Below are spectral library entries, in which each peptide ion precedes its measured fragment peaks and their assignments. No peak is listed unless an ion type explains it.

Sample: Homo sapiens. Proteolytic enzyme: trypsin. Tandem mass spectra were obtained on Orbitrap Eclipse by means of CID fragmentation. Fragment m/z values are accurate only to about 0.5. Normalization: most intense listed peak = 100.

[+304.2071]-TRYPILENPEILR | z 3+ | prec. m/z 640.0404
759.5: 100 b10++
589.5: 69 b7++
816.1: 44 b11++
741.4: 28 y6
872.4: 23 b12++
627.5: 23 y5
870.6: 22 y7
708.4: 22 b3-NH3
401.3: 20 y3
983.6: 16 y8
1193.8: 13 y10
646.5: 13 b8++
628.5: 11 y5 isotope
597.5: 11 y10++
580.4: 11 b7-H2O++
281.8: 10 b2++
1356.8: 8 y11
468.3: 7 b5++
545.4: 7 b2-NH3
Match probability: 99%

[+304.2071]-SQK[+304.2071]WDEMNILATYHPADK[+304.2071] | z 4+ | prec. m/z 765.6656
734.5: 100 y4
871.7: 53 y5
735.5: 46 y4 isotope
814.8: 29 b8++
1004.9: 28 b12-H2O++ or b12-NH3++
627.6: 24 b5++
927.8: 18 b10++
692.2: 16 b6++
963.5: 15 b11++
870.9: 15 b9++ or b17+++
451.4: 15 y1
716.4: 11 y4-H2O
566.4: 11 y2
637.4: 10 y3
570.1: 8 b4++
872.7: 8 y5 isotope
904.5: 8 y13++
477.0: 6 b3++
452.3: 4 y1 isotope
638.5: 4 y3 isotope
567.4: 4 y2 isotope
Match probability: 99%

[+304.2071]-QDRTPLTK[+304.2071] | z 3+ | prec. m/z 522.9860
510.4: 100 y6++
508.4: 53 b6++
762.6: 52 y4
552.4: 46 y2
548.4: 41 b2
567.9: 40 y7++
352.7: 38 b3++
403.3: 32 b4++
559.0: 31 b7++ or y7-H2O++
451.5: 30 y1
788.5: 27 b4-NH3
433.3: 17 b1
Match probability: 99%